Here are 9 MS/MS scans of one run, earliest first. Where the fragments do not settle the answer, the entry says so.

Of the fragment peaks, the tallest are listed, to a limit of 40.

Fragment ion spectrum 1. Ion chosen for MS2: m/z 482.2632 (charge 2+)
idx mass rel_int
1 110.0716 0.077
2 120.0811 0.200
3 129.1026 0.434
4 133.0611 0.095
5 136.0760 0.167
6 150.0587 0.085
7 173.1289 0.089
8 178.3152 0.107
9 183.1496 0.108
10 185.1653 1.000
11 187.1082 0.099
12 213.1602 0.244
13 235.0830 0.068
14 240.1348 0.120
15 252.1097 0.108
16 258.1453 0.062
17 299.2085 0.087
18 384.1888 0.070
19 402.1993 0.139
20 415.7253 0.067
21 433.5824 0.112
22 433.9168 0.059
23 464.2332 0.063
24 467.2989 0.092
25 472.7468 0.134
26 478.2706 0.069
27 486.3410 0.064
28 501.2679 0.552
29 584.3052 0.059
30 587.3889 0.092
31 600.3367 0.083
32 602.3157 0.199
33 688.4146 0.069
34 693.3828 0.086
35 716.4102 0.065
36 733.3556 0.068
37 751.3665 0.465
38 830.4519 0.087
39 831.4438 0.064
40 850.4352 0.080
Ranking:
  LVGSEKVTM | 99%
Precursor mass error: +1.2 ppm; Bonds covered: 4 of 8
Annotation: 185.1653 -> a2, 751.3665 -> y7, 213.1602 -> b2, 402.1993 -> int(GSEK), 150.0587 -> y1, 850.4352 -> y8, 478.2706 -> y4, 733.3556 -> y7-H2O

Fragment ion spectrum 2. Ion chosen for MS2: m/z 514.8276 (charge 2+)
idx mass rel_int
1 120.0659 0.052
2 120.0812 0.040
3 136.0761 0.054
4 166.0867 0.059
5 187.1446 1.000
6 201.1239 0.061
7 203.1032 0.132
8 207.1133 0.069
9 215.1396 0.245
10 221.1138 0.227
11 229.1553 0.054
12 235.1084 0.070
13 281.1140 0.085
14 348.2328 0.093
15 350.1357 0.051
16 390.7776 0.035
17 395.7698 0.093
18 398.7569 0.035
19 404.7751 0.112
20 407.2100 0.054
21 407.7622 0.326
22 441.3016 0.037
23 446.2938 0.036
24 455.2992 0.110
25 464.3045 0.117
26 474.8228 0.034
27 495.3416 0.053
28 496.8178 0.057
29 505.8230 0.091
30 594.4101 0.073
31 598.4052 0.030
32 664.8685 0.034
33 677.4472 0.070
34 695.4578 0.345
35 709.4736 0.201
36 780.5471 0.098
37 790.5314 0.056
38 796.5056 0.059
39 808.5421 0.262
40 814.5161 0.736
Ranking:
  TLPRIKVTT | 99%
Precursor mass error: +1.6 ppm; Bonds covered: 5 of 8; Protein's organism: Homo sapiens
Annotation: 187.1446 -> a2, 814.5161 -> y7, 695.4578 -> int(PRIKVT), 407.7622 -> y7++, 808.5421 -> b7, 215.1396 -> b2, 221.1138 -> y2, 709.4736 -> b6, 203.1032 -> y2-H2O, 464.3045 -> y8++, 404.7751 -> b7++, 455.2992 -> b8++, 780.5471 -> a7, 395.7698 -> b7-H2O++, 505.8230 -> precursor-H2O++, 594.4101 -> int(PRIKV), 201.1239 -> int(VT), 796.5056 -> y7-H2O, 790.5314 -> b7-H2O, 495.3416 -> int(PRIK), 120.0659 -> y1, 446.2938 -> b8-H2O++, 398.7569 -> y7-H2O++

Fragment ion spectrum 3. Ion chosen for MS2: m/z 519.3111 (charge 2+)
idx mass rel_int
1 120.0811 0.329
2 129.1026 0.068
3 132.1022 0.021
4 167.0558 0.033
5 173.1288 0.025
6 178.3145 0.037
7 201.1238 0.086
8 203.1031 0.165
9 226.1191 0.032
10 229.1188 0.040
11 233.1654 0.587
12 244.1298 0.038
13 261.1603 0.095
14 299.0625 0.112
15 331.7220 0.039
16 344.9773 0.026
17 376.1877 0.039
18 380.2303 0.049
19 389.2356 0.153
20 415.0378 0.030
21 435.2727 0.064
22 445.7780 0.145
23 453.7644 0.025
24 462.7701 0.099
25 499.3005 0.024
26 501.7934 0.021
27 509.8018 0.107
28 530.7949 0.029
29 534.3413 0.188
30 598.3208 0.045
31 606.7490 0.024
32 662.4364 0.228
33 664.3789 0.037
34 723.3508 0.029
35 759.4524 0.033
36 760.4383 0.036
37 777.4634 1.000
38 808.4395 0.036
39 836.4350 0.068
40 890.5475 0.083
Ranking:
  FIDKVRFL | 99%
Precursor mass error: +0.7 ppm; Bonds covered: 7 of 7
Annotation: 777.4634 -> y6, 233.1654 -> a2, 120.0811 -> imm F, 662.4364 -> y5, 534.3413 -> y4, 389.2356 -> y6++, 445.7780 -> y7++, 261.1603 -> b2, 201.1238 -> int(ID-CO), 890.5475 -> y7, 435.2727 -> y3, 380.2303 -> b6++, 229.1188 -> int(ID), 376.1877 -> b3, 331.7220 -> y5++, 244.1298 -> b4-NH3++, 760.4383 -> y6-NH3, 759.4524 -> b6, 453.7644 -> b7++, 499.3005 -> int(DKVR), 132.1022 -> y1

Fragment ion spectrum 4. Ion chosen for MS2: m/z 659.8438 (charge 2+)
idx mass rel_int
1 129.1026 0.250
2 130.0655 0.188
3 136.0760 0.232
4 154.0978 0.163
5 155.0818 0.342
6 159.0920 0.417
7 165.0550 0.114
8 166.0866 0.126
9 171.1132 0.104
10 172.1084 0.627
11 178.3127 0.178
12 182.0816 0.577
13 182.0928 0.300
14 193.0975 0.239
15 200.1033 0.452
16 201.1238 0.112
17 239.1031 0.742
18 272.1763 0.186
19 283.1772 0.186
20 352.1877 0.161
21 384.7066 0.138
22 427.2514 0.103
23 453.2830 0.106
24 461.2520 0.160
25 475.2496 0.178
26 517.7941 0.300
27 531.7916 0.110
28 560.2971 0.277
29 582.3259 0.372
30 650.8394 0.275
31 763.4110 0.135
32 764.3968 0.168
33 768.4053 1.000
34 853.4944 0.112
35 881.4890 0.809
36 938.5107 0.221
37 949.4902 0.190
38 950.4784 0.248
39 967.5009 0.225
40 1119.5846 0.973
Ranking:
  QAPGKGLEWIGY | 90%
Precursor mass error: +1.0 ppm; Bonds covered: 4 of 11
Annotation: 1119.5846 -> y10, 239.1031 -> y2, 172.1084 -> a2, 182.0816 -> y1, 200.1033 -> b2, 159.0920 -> imm W, 582.3259 -> int(PGKGLE), 155.0818 -> int(PG), 182.0928 -> b2-H2O, 560.2971 -> y10++, 650.8394 -> precursor-H2O++, 950.4784 -> b9-NH3, 136.0760 -> imm Y, 967.5009 -> b9, 949.4902 -> b9-H2O, 283.1772 -> int(PGK), 475.2496 -> b9-H2O++, 764.3968 -> b8-NH3, 352.1877 -> y3, 763.4110 -> b8-H2O, 531.7916 -> b10-H2O++, 453.2830 -> int(PGKGL), 171.1132 -> int(GL)

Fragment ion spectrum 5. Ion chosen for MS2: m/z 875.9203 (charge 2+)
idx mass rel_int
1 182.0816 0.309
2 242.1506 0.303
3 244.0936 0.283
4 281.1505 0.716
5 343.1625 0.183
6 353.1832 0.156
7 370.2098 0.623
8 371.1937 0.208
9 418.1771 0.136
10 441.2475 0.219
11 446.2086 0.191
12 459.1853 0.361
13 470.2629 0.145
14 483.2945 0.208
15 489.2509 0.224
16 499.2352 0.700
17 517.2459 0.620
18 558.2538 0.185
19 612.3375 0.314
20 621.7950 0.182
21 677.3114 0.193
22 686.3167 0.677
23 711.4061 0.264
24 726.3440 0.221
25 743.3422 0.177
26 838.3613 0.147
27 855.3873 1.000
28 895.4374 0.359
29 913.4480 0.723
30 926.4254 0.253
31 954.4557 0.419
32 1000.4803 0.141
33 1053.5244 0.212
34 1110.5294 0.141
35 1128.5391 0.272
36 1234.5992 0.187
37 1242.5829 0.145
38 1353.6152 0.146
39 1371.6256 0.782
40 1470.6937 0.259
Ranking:
  VGTGMAPEGISQNEVVY | 99%
Precursor mass error: +1.0 ppm; Bonds covered: 10 of 16; Protein's organism: Homo sapiens
Annotation: 1371.6256 -> b14, 913.4480 -> b10, 281.1505 -> y2, 499.2352 -> b6-H2O, 517.2459 -> b6, 459.1853 -> int(SQNE), 895.4374 -> b10-H2O, 182.0816 -> y1, 244.0936 -> int(NE), 1128.5391 -> b12, 1470.6937 -> b15, 489.2509 -> a6, 446.2086 -> b5, 1234.5992 -> y11, 343.1625 -> int(NEV), 743.3422 -> b8, 1353.6152 -> b14-H2O, 1242.5829 -> b13, 1110.5294 -> b12-H2O, 1000.4803 -> b11

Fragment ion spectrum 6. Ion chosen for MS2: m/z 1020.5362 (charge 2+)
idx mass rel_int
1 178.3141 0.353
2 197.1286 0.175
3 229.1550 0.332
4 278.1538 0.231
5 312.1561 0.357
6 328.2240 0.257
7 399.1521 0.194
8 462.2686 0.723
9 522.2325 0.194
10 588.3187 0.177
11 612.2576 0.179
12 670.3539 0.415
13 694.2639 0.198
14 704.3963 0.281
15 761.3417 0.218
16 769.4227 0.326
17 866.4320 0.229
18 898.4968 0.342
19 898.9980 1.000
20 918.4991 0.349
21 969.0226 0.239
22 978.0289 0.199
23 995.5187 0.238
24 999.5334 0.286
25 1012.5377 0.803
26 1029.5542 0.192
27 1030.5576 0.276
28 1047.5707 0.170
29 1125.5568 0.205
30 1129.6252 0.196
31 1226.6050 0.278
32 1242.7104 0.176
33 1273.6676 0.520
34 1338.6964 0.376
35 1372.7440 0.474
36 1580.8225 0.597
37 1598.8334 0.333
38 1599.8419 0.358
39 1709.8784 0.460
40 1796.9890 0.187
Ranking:
  NMPVDLELVAKQNPNVKM | 70%
  anything else | 30%
Annotation: 312.1561 -> int(PVD), 278.1538 -> y2, 1029.5542 -> y9, 588.3187 -> y5

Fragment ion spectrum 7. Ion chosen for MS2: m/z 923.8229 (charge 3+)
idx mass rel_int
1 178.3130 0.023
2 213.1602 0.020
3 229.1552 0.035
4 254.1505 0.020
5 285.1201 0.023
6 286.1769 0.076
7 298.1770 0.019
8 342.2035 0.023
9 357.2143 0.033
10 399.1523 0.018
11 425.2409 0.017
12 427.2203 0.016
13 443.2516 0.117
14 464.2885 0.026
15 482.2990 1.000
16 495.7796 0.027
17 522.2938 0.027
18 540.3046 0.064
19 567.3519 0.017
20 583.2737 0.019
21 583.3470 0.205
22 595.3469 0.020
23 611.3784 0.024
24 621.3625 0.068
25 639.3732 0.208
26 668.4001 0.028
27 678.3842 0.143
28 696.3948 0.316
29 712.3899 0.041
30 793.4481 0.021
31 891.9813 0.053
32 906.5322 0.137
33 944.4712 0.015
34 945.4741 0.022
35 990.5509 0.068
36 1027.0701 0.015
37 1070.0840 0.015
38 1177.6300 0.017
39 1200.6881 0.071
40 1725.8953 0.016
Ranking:
  NSTLNTSGLVPEGDALPIPGAHRPGVVT | 60%
  anything else | 40%
Annotation: 1200.6881 -> y12, 990.5509 -> y10, 891.9813 -> y18++, 357.2143 -> y4-H2O, 495.7796 -> y10++, 285.1201 -> b3-H2O, 1177.6300 -> y24++, 1070.0840 -> y22++

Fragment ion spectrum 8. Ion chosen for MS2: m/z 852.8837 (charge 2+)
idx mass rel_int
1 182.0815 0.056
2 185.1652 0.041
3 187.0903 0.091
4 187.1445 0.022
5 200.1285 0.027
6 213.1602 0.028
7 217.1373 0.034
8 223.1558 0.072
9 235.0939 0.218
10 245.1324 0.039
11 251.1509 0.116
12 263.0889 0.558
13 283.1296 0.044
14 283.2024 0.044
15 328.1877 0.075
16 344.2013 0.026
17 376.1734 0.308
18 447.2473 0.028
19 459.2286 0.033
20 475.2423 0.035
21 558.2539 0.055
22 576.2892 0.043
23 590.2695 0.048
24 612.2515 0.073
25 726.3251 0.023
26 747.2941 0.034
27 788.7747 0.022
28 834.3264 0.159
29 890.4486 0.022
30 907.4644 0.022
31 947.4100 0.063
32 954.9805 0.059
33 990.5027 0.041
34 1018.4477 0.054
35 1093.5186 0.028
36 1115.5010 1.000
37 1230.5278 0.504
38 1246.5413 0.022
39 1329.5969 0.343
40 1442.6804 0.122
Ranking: not identified

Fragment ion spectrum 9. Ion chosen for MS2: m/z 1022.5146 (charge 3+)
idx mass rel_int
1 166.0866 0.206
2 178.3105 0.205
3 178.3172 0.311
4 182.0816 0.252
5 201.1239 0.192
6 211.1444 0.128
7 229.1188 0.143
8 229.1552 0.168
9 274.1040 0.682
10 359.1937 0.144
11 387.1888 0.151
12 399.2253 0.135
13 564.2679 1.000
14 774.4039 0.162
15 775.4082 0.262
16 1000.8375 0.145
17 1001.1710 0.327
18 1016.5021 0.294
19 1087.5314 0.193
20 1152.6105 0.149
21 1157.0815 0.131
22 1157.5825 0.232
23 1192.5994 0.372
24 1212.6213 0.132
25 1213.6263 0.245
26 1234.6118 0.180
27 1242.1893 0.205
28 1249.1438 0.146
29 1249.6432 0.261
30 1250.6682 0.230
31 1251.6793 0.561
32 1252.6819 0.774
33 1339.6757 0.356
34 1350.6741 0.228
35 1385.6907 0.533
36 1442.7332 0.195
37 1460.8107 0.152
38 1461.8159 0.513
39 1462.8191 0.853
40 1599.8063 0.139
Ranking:
  SADLPLPLPIRVEDENDNHPVFTEAIY selected as M+1 | 60%
  anything else | 40%
Annotation: 274.1040 -> b3, 1385.6907 -> b25++, 1339.6757 -> y23++, 1016.5021 -> precursor-NH3+++, 182.0816 -> y1, 1234.6118 -> y21++, 387.1888 -> b4, 359.1937 -> a4

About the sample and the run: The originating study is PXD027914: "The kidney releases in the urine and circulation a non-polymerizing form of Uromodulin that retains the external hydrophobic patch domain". Sample from Homo sapiens. Sample conditions: method: Orbitrap Fusion Lumos, chymotrypsin digest, EThcD. Cleavage enzyme: chymotrypsin. Peptide fragmentation: HCD.